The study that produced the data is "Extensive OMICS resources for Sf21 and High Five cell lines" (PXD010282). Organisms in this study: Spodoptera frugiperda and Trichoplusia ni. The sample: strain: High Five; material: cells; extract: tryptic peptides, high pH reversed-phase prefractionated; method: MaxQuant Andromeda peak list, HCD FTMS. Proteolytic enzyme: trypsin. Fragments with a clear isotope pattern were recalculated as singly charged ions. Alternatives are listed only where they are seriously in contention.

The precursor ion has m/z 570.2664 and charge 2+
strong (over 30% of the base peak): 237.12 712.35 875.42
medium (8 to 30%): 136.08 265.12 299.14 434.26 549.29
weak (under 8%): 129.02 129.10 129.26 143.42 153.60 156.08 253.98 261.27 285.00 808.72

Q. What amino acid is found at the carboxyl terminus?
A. K (lysine).

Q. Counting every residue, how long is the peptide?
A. The peptide has 9 residues.

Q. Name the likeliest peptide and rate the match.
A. {"TYYYN[+0.9840]SVTK": "98%"}

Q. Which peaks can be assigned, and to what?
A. {"a2": 237.12, "y7": 875.42, "y6": 712.35, "imm Y": 136.08, "b2": 265.12, "y4": 434.26, "y5": 549.29, "y1-H2O": 129.10}

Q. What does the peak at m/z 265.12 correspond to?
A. m/z 265.12 corresponds to b2, i.e. the first 2 residues (TY), charge 1+.